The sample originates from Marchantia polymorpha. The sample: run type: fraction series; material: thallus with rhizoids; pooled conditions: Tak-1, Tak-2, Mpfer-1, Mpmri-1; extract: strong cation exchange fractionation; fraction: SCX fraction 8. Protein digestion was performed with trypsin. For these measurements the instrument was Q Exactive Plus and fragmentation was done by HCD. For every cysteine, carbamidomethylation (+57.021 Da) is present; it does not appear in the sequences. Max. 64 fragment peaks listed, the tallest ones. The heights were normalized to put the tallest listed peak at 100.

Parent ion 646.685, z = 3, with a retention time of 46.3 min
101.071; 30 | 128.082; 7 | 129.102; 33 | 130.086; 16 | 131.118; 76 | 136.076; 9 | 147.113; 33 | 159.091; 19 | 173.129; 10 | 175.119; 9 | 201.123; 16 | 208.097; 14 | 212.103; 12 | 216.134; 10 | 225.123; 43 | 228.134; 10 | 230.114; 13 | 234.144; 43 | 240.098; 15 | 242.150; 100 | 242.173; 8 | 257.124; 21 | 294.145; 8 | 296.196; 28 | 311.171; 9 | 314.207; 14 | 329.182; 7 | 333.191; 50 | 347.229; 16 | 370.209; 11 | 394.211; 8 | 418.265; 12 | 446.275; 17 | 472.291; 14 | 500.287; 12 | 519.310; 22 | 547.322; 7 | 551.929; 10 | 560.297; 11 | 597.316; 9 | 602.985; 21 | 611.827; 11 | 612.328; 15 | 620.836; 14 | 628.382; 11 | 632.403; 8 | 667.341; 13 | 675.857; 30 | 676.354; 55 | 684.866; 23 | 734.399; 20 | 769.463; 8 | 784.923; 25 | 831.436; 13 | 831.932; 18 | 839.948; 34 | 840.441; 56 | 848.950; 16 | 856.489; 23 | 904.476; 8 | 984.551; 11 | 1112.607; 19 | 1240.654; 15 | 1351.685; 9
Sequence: LQQTVQQQQSHLTALSK, secure
Modifications: none; Chemical formula: C82H140N26O28; Matched intensity: 66%; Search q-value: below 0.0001
Ion assignments:
b2: 242.15
y15-NH3++: 840.44
y12-NH3++: 676.35
y2: 234.14
b2-NH3: 225.12
y15-H2O++: 839.95
y1: 147.11
y1-H2O: 129.10
y12-H2O++: 675.86
imm. Q: 101.07
y14++: 784.92
y12++: 684.87
y8: 856.49
y5: 519.31
internal QQ: 257.12
y13++: 734.40
y10: 1112.61
y1-NH3: 130.09
y15++: 848.95
y3: 347.23
y4-NH3++: 201.12
y11: 1240.65
y11-NH3++: 612.33
y11++: 620.84
internal QT: 230.11
y4: 418.27
internal QT-H2O: 212.10
b3: 370.21
y9: 984.55
y11-H2O++: 611.83
internal VQ: 228.13
y2-H2O: 216.13
internal QTV-H2O: 311.17
y12-NH3: 1351.69
y6: 632.40
y16-NH3++: 904.48
y7: 769.46
internal QTV: 329.18